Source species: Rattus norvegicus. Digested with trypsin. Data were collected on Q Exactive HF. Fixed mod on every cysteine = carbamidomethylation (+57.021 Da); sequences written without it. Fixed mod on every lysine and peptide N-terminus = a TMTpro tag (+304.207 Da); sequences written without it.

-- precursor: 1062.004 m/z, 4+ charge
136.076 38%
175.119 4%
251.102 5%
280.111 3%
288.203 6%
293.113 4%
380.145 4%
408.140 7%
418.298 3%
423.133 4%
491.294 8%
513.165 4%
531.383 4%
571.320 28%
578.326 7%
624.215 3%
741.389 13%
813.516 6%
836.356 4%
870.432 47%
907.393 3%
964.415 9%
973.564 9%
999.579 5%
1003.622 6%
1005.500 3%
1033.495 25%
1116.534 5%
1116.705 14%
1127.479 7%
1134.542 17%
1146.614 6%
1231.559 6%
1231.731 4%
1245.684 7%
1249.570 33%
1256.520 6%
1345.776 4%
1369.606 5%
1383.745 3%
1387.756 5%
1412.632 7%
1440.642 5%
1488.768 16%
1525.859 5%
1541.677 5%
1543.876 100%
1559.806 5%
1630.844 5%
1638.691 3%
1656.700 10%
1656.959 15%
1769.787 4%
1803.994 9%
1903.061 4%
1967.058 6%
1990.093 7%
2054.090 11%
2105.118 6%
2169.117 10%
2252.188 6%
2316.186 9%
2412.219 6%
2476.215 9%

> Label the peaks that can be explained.
175.119	y_1
288.203	y_2
571.320	y_5
1003.622	y_6
1116.705	y_7
1231.731	y_8
1345.776	y_9
1543.876	y_11
1656.959	y_12
1803.994	y_13
1967.058	y_14
2054.090	y_15
2169.117	y_16
2316.186	y_17
2476.215	y_18
491.294	b_1
578.326	b_2
741.389	b_3
870.432	b_4
1033.495	b_5
1134.542	b_6
1249.570	b_7
1412.632	b_8
1541.677	b_9
1656.700	b_10
1769.787	b_11
1525.859	y_11-H2O
1903.061	y_14-CH4SO
1990.093	y_15-CH4SO
2105.118	y_16-CH4SO
2252.188	y_17-CH4SO
2412.219	y_18-CH4SO
1116.534	b_6-H2O
1231.559	b_7-H2O
1638.691	b_10-H2O
1005.500	a_5
251.102	int(SY)
293.113	int(YE)
380.145	int(SYE)
408.140	int(DYE)
423.133	int(CFD)
513.165	int(DSYM(ox))
973.564	int(PTNDLK)
136.076	immonium Y

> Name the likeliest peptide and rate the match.
WSYEYTDYEDLCFDSYM(ox)IPTNDLKPGELR
How sure: 99%

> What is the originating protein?
Cytochrome c oxidase subunit 2 (Mt-co2, P00406), residues 106 to 134.

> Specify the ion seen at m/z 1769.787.
The peak at m/z 1769.787 comes from b_11, that is, the first 11 residues (WSYEYTDYEDL), charge 1+.

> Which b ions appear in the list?
b1, b2, b3, b4, b5, b6, b7, b8, b9, b10 and b11.